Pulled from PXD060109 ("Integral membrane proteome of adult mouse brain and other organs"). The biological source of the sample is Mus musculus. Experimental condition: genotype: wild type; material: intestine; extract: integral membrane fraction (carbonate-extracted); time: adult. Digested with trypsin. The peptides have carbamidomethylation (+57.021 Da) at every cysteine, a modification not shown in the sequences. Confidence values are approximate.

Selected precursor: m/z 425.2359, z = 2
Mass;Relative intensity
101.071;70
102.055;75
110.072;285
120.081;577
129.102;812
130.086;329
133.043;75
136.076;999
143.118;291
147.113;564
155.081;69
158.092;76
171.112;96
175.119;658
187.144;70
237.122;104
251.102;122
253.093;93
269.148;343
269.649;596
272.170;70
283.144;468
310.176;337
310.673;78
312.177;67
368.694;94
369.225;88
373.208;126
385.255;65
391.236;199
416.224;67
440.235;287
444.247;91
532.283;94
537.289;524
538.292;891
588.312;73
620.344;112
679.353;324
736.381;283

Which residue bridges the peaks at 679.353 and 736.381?
The distance between the peaks is 57.028, which fits the residue mass of glycine (G), 57.021.

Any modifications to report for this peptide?
None.

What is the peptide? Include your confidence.
LGCKPFK - 0.98

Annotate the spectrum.
129.102 (y1-H2O), 269.649 (b5-H2O++), 120.081 (imm(F)), 147.113 (y1), 130.086 (y1-NH3), 679.353 (y5), 143.118 (a2), 736.381 (y6), 391.236 (y3), 171.112 (b2), 368.694 (y6++), 133.043 (imm(C(cam))), 416.224 (parent-H2O++)

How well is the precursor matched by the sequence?
The calculated m/z is 425.2362, so the error is -0.7 ppm.

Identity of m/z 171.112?
m/z 171.112 is b2: the first 2 residues (LG), charge 1+.

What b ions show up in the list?
b2.